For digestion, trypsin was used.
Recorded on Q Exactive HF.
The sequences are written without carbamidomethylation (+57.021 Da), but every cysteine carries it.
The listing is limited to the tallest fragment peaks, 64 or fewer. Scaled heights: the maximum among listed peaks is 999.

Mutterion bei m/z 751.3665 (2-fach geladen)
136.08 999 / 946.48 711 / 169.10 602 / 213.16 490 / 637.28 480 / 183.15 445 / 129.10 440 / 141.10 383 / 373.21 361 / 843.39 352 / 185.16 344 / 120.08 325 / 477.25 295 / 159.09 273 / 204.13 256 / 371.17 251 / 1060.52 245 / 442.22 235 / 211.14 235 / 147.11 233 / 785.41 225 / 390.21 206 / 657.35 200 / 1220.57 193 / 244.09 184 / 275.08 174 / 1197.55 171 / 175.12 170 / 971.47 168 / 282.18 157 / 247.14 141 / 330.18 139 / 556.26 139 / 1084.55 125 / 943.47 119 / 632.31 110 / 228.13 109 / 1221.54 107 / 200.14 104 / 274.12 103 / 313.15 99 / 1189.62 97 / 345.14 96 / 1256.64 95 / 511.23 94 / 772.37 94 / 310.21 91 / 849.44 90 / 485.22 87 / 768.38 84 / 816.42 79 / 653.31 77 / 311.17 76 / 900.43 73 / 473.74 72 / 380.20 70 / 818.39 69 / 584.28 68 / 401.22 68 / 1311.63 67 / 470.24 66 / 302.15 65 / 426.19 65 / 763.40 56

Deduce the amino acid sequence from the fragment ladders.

The precursor has m/z 751.3665 and charge 2+, which gives a neutral mass of 1500.718 Da.

With water plus a proton (19.018) as the starting point, the y ladder from the C-terminus reads:
y1 147.11: +128.09 = K
y2 204.13: +57.02 = G
y3 390.21: +186.08 = W
y4 477.25: +87.04 = S
y5 637.28: +160.03 = C(+57.02)
y7 849.44: +212.16 = a gap consistent with L/I + V
y8 946.48: +97.04 = P
y9 1060.52: +114.04 = N
y10 1220.57: +160.05 = C(+57.02)
The gap from the last y ion to the whole peptide (MH+) is 281.16, which corresponds to an open gap

b series, N-terminal end first, starting from the mass of a proton (1.007):
b2 169.10: +168.09 = a gap consistent with A + P
b3 282.18: +113.08 = L/I
b4 442.22: +160.04 = C(+57.02)
b5 556.26: +114.04 = N
b6 653.31: +97.05 = P

From these steps alone: <168.09>LCNP<212.16>CSWGK. Leu and Ile weigh the same, so both are written L.

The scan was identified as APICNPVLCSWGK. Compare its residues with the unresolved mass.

AP accounts for the 168.09 gap (calc. 168.090).
VL accounts for the 212.16 gap (calc. 212.152).
Peptide mass: 1500.722 Da (calculated).

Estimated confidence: 99%
Assigned peaks:
- 946.48: y8
- 169.10: b2
- 637.28: y5
- 129.10: y1-H2O
- 141.10: a2
- 477.25: y4
- 159.09: imm W
- 204.13: y2
- 371.17: PIC internal
- 1060.52: y9
- 442.22: b4
- 147.11: y1
- 390.21: y3
- 1220.57: y10
- 282.18: b3
- 556.26: b5
- 310.21: PVL internal
- 849.44: y7
- 485.22: PICN internal
- 653.31: b6
- 311.17: NPV internal
- 473.74: y8++
- 470.24: PVLC internal